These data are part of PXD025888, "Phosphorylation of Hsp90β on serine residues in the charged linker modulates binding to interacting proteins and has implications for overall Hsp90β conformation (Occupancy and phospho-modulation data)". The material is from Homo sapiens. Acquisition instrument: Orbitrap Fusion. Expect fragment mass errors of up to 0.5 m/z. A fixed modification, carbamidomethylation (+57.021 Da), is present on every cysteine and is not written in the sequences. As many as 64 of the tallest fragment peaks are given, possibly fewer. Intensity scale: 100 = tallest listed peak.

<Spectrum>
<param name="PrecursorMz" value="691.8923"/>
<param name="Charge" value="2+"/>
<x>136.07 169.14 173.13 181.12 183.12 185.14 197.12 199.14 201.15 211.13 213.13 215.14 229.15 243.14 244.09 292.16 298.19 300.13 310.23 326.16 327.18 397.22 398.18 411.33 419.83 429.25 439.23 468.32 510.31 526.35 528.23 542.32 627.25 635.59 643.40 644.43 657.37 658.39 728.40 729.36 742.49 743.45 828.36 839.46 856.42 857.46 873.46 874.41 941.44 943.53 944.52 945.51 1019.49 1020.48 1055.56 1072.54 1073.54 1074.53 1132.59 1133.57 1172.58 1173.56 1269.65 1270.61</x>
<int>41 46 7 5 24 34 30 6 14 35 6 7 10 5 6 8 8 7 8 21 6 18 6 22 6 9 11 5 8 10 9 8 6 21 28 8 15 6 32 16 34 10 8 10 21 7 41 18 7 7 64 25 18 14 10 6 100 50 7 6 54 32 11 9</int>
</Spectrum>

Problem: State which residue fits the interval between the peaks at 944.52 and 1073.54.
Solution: Between the peaks lies a gap of 129.02, matching glutamate (E), for which the residue mass is 129.04.

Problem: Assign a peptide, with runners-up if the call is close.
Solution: LPVEAMVTILMR(+10.01) - 99%

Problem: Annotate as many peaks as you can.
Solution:
mz,ion
1073.54,y9
944.52,y8
1172.58,y10
1074.53,y9 iso1
873.46,y7
211.13,b2
742.49,y6
185.14,y1
1173.56,y10 iso1
643.40,y5
945.51,y8 iso1
183.12,a2
411.33,a4 or y3-H2O
635.59,y11++
856.42,y7-NH3
874.41,y7 iso1
439.23,b4
1269.65,y11
743.45,y6 iso1
1055.56,y9-H2O
429.25,y3
528.23,y9-H2O++
1270.61,y11 iso1
292.16,b3-H2O
644.43,y5 iso1
298.19,y2-H2O
542.32,y4
310.23,b3
510.31,b5
857.46,y7-NH3 iso1

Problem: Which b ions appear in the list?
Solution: b2, b3, b4 and b5.

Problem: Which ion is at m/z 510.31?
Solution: The peak at m/z 510.31 is b5: the first 5 residues (LPVEA), charge 1+.

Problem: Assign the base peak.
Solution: m/z 1073.54 is due to y9, that is, the last 9 residues (EAMVTILMR), charge 1+.

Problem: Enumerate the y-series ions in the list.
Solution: y1, y3, y4, y5, y6, y7, y8, y9, y10 and y11.